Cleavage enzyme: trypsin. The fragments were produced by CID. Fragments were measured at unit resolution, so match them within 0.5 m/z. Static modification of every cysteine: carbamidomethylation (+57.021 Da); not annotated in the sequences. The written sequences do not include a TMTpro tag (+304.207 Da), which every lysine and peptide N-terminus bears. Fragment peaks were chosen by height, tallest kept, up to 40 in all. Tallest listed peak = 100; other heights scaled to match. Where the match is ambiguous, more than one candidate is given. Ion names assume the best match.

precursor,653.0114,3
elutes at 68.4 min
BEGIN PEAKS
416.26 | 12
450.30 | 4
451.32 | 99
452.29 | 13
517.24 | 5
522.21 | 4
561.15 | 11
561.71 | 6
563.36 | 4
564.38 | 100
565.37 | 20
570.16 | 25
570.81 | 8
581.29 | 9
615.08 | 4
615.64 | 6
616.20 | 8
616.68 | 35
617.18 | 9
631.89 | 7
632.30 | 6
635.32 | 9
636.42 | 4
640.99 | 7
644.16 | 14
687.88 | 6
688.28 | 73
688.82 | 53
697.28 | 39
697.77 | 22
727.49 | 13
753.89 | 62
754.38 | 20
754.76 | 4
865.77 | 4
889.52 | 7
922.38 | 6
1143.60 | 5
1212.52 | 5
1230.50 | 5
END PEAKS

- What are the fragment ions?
  451.32 y1 +K; 564.38 y2 +L; 727.49 y3 +Y; 688.82 y9²⁺; 581.29 b2 +EF; 1143.60 b7; 1230.50 b8 +S; 616.20 b8²⁺; 697.28 b9²⁺ +Y; 753.89 b10²⁺ +L; 570.81 y7-H2O²⁺; 452.29 y1+i; 565.37 y2+i

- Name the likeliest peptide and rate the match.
  1) EFM(ox)ANTESYLK: firm, 99%

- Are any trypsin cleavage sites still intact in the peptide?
  It has none.

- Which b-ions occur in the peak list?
  b2, b7, b8, b9 and b10.

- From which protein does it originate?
  DNA replication complex GINS protein SLD5 (GINS4, Q9BRT9), residues 132 to 142.

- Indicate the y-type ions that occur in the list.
  y1, y2, y3 and y9.